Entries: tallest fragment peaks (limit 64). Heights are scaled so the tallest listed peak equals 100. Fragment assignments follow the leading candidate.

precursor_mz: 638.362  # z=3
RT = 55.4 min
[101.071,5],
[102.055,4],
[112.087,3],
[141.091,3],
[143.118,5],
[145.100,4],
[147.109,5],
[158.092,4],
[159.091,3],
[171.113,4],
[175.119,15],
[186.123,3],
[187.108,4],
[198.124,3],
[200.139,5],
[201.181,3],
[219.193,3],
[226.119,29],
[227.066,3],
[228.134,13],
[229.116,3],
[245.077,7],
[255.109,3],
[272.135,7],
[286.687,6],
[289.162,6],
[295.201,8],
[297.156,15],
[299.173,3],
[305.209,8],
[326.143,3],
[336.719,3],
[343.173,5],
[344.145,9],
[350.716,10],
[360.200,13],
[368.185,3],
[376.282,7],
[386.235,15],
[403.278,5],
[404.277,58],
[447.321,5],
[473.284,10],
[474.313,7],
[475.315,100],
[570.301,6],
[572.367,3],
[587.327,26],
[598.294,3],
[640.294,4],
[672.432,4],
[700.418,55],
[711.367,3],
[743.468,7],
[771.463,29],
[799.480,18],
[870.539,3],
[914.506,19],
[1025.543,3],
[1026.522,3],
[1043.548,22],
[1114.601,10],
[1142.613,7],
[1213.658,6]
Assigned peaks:
imm. Q	101.07
imm. E	102.06
imm. R-NH3	112.09
AV-CO internal	143.12
y1-NH3	158.09
AV internal	171.11
y1	175.12
PQ-CO internal	198.12
LN-CO internal	200.14
PQ internal	226.12
ED-H2O internal	227.07
LN internal	228.13
ED internal	245.08
y2-NH3	272.14
y2	289.16
APQ internal	297.16
QAV internal	299.17
y3-NH3	343.17
VED internal	344.15
y3	360.20
a1	376.28
b1	404.28
a2	447.32
y4	473.28
b2	475.32
y5-NH3	570.30
b3	572.37
y5	587.33
PQAVED internal	640.29
a4	672.43
b4	700.42
y13-NH3++	711.37
a5	743.47
b5	771.46
y7	799.48
b6	870.54
y8	914.51
y9-H2O	1025.54
y9-NH3	1026.52
y9	1043.55
b8	1114.60
y10	1142.61
b9	1213.66
ID: [iTRAQ8plex]-VAPQAVEDVLNIANR [very high]
Mods: an iTRAQ 8-plex tag on the N-terminus
Monoisotopic mass: 1912.0685 Da
Bonds covered: 14 of 14
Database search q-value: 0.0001
Measured neutral mass: 1912.064 Da
Residues whose order the peaks leave open: none

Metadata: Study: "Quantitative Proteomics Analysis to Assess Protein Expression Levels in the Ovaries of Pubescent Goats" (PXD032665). Sample species: Capra hircus. Ovarian proteins extracted, trypsin digested, iTRAQ labelled and pooled; Easy-nLC 1200 C18 nano-LC (60 min gradient) coupled to Orbitrap Exploris 480, nano-ESI positive, data-dependent acquisition with HCD. Sample details: strain: Anhui white goat; material: ovary; itraq mix: prepubertal and pubertal ovaries. Enzyme used for proteolysis: trypsin.